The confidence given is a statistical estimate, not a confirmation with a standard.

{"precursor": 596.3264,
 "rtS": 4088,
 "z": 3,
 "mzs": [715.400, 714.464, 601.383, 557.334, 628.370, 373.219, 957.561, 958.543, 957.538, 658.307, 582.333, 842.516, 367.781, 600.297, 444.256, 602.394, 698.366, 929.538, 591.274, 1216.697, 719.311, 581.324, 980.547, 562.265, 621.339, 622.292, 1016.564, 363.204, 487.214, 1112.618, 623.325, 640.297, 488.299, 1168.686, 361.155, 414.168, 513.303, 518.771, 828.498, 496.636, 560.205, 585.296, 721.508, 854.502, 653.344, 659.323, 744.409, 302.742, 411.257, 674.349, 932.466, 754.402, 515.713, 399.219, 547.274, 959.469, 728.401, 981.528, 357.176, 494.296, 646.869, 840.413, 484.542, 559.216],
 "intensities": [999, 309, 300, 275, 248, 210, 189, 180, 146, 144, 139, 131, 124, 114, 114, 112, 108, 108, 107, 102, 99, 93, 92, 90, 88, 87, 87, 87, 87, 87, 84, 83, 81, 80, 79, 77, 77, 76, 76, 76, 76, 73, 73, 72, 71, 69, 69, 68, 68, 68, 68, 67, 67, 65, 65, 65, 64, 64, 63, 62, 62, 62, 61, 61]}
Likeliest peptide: MQTPISLSTLSAIATPR, probability 0.99
Modifications: none | Neutral mass: 1785.957 Da | Stretches of unproven order: M1-T3, P4-I5, S6-L7, T15-R17
Ion assignments: 373.219 [y3 +TPR], 444.256 [y4 +A], 557.334 [y5 +I], 628.370 [y6 +A], 715.400 [y7 +S], 828.498 [y8 +L], 929.538 [y9 +T], 1016.564 [y10 +S], 1216.697 [y12 +SL], 361.155 [b3 +MQT], 959.469 [b9], 1112.618 [y11-NH3], 840.413 [b8-H2O], 399.219 [int(TPIS)], 411.257 [int(PISL)]

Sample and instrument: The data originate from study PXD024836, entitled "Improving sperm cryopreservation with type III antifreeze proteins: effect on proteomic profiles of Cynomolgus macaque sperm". Conditions of this sample: organism: Macaca fascicularis; material: sperm. Protease used: trypsin. Spectra were acquired on timsTOF Pro.